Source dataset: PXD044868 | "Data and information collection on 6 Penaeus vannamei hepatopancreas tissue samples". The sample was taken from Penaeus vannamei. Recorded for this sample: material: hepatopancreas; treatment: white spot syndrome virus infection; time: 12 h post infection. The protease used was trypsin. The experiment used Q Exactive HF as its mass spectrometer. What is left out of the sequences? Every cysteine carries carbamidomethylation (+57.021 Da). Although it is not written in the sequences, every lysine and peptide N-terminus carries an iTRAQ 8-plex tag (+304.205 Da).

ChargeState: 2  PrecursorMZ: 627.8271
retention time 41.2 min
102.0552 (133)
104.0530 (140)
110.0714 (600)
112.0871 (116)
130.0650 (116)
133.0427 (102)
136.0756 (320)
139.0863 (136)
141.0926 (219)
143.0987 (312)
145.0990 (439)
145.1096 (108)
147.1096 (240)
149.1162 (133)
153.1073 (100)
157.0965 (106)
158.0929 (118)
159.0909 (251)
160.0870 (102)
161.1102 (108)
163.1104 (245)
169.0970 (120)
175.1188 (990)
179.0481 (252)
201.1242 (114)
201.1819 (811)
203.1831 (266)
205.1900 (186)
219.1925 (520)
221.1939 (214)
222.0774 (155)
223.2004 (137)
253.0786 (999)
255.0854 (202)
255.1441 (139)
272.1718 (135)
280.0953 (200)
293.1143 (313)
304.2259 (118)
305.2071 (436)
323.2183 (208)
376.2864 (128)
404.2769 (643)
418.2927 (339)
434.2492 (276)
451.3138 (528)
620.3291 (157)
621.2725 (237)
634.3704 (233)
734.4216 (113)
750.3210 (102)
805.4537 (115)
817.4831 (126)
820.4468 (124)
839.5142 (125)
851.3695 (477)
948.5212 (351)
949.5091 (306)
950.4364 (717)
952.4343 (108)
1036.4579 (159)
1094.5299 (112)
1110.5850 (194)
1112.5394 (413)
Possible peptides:
#1 VTEWMER	0.98
Theoretical neutral mass: 1253.6381 Da | Mass error: +1.2 ppm | Backbone bonds with an ion: 5 of 6 | Source protein: CHK kinase-like domain-containing protein (C7M84_010599, A0A423T3J2) | Residues: 239-245 | Organism: Penaeus vannamei | Stretches of unproven order: M5-E6
Matched peaks:
- 102.0552: imm(E)
- 104.0530: imm(M)
- 112.0871: imm(R-NH3)
- 158.0929: y1-NH3
- 159.0909: imm(W)
- 175.1188: y1
- 376.2864: a1
- 404.2769: b1
- 621.2725: y4
- 634.3704: b3
- 750.3210: y5
- 820.4468: b4
- 851.3695: y6